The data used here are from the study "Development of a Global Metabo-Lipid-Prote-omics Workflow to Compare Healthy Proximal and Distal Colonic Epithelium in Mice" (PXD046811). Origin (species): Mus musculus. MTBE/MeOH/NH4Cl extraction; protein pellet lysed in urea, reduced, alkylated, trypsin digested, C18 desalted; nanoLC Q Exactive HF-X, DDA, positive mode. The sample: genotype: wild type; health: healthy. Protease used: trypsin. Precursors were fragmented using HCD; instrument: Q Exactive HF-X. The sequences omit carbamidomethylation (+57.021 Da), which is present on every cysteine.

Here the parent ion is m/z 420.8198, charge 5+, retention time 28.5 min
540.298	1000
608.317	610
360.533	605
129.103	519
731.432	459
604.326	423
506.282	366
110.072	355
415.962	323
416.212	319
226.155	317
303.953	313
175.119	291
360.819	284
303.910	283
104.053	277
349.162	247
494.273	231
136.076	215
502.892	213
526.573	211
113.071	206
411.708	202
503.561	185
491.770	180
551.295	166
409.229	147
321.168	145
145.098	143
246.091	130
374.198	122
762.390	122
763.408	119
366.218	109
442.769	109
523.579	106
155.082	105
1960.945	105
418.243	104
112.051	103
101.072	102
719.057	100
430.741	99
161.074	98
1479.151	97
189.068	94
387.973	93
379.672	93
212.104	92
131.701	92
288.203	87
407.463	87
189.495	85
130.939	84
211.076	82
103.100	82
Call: GGPKPGGGPGMGAPGGHPKPPHR
Confidence: confident
Precursor error: +1.5 ppm
Intensity explained: 54%
Protein: Splicing factor, proline- and glutamine-rich (Sfpq, Q8VIJ6)
Location: 206-228
Protein's organism: Mus musculus
Precursor neutral mass: 2099.063 Da
Stretches of unproven order: G1-P3, K4-G6, P9-G10, G12-A13, G15-H17, P18-K19, P21-H22
Labelled peaks: 175.119 -> y1 | 409.229 -> y3 | 506.282 -> y4 | 731.432 -> y6 | 366.218 -> y6 2+ | 491.770 -> y9 2+ | 540.298 -> y10 2+ | 360.533 -> y10 3+ | 604.326 -> y12 2+ | 212.104 -> b3 | 494.273 -> b6 | 551.295 -> b7 | 608.317 -> b8 | 762.390 -> b10 | 155.082 -> int. GP | 161.074 -> int. GM-CO | 189.068 -> int. GM | 226.155 -> int. PK | 246.091 -> int. GMG | 349.162 -> int. PGGH | 104.053 -> imm. M | 110.072 -> imm. H